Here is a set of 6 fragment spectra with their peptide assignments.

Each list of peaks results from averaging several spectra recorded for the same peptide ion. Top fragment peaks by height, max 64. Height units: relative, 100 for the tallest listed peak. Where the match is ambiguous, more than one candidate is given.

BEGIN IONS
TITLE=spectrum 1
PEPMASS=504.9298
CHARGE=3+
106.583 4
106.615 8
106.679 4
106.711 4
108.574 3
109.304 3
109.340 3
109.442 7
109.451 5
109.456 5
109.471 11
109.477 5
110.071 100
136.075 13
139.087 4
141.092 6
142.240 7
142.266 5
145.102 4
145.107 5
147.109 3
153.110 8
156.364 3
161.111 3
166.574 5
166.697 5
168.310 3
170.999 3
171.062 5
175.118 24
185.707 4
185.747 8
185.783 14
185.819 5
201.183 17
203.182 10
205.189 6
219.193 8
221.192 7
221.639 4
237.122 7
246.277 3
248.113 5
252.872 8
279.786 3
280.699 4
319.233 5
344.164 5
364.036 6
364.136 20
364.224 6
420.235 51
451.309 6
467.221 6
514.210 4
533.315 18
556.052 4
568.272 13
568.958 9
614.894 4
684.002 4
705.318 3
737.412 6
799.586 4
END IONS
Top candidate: (itraq8)-DLFGAHTYER
Confidence: 99%
Next best: none in contention
Mods: an iTRAQ 8-plex tag on the N-terminus; Chemical formula: C61[13C]7H101N18[15N]O20; Share of listed intensity explained: 43%
Fragment assignments: immonium H = 110.071, immonium Y = 136.075, y1 = 175.118, y5-H2O^2 = 344.164, b1 = 420.235, y3 = 467.221, b2 = 533.315, y4 = 568.272, y5 = 705.318, b4 = 737.412

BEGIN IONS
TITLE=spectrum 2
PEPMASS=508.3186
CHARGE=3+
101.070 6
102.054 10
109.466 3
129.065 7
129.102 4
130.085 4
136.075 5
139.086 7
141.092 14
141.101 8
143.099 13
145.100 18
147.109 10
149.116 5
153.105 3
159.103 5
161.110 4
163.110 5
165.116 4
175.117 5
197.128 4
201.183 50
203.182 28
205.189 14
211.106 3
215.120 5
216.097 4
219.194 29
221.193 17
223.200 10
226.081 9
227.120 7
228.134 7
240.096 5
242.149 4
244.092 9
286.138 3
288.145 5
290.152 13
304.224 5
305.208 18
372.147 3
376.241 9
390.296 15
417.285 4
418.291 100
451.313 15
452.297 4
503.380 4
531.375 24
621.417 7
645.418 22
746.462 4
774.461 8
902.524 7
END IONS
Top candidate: (itraq8)-IINEQLGK(itraq8)
Confidence: 99%
Next best: none in contention
Mods: an iTRAQ 8-plex tag on the N-terminus and an iTRAQ 8-plex tag on K8; Chemical formula: C54[13C]14H119N17[15N]2O19; Share of listed intensity explained: 39%
Fragment assignments: immonium Q = 101.070, immonium E = 102.054, whole tag = 305.208, int NEQ = 372.147, a1 = 390.296, b1 = 418.291, y1 = 451.313, a2 = 503.380, b2 = 531.375, y3 = 621.417, b3 = 645.418, a4 = 746.462, b4 = 774.461, b5 = 902.524

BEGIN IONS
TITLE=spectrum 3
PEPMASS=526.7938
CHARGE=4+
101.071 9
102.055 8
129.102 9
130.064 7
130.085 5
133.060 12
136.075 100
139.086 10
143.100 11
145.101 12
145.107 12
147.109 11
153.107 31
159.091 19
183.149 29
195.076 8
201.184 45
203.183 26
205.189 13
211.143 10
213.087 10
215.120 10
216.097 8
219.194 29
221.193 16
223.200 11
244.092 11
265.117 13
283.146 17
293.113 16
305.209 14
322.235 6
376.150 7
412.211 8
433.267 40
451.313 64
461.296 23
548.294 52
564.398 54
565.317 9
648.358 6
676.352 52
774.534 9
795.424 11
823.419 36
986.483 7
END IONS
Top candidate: (itraq8)-QDQFYETNPLLK(itraq8)
Confidence: 99%
Next best: none in contention
Mods: an iTRAQ 8-plex tag on the N-terminus and an iTRAQ 8-plex tag on K12; Chemical formula: C82[13C]14H150N22[15N]2O28; Share of listed intensity explained: 59%
Fragment assignments: immonium Q = 101.071, immonium E = 102.055, immonium Y = 136.075, int PL-CO = 183.149, int PL = 211.143, int TN = 216.097, int DQ = 244.092, int YE-CO = 265.117, int YE = 293.113, whole tag = 305.209, b1 = 433.267, y1 = 451.313, b2 = 548.294, y2 = 564.398, a3 = 648.358, b3 = 676.352, y4 = 774.534, a4 = 795.424, b4 = 823.419, b5 = 986.483

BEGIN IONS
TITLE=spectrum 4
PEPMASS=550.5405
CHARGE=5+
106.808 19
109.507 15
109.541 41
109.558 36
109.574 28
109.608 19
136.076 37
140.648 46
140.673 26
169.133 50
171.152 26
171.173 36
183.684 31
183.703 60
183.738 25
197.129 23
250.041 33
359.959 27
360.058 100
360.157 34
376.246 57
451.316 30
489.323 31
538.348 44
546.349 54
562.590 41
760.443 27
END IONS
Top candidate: (itraq8)-ALGVDTVPVLVGPVSYLLLSK(itraq8)
Confidence: 90%
Next best: none in contention
Mods: an iTRAQ 8-plex tag on the N-terminus and an iTRAQ 8-plex tag on K21; Chemical formula: C115[13C]14H218N28[15N]2O34; Share of listed intensity explained: 28%
Fragment assignments: immonium Y = 136.076, b1 = 376.246, y1 = 451.316, b2 = 489.323, y2 = 538.348, b3 = 546.349, b5 = 760.443

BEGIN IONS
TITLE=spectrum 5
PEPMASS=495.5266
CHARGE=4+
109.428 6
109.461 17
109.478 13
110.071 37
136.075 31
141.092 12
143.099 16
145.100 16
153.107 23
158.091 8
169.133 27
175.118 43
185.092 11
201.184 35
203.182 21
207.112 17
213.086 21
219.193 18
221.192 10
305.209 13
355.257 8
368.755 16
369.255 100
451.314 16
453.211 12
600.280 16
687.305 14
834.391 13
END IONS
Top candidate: (itraq8)-K(itraq8)PVPDFSFYDR
Confidence: 99%
Next best: none in contention
Mods: an iTRAQ 8-plex tag on the N-terminus and an iTRAQ 8-plex tag on K1; Chemical formula: C79[13C]14H139N21[15N]2O24; Share of listed intensity explained: 42%
Fragment assignments: immonium Y = 136.075, y1-NH3 = 158.091, y1 = 175.118, whole tag = 305.209, b1^2 = 369.255, y3 = 453.211, y4 = 600.280, y5 = 687.305, y6 = 834.391

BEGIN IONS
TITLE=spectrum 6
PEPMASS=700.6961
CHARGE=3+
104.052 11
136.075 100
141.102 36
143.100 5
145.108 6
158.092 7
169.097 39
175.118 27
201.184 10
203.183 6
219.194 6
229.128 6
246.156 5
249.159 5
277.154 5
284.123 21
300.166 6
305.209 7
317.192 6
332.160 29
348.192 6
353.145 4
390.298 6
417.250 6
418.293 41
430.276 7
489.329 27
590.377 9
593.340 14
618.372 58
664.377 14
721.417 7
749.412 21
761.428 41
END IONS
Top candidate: (itraq8)-LAEMPADSGYPAYLAAR
Confidence: 99%
Next best: none in contention
Mods: an iTRAQ 8-plex tag on the N-terminus; Chemical formula: C87[13C]7H146N23[15N]O28S; Share of listed intensity explained: 93%
Fragment assignments: immonium M = 104.052, immonium Y = 136.075, int PA-CO = 141.102, y1-NH3 = 158.092, int PA = 169.097, y1 = 175.118, y2-NH3 = 229.128, y2 = 246.156, int YL-CO = 249.159, int YL = 277.154, int PAD = 284.123, y3-NH3 = 300.166, whole tag = 305.209, y3 = 317.192, int YPA = 332.160, int AYL = 348.192, a1 = 390.298, b1 = 418.293, y4 = 430.276, b2 = 489.329, a3 = 590.377, y5 = 593.340, b3 = 618.372, y6 = 664.377, a4 = 721.417, b4 = 749.412, y7 = 761.428

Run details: Source species: Arabidopsis thaliana. Method used for fragmentation: HCD.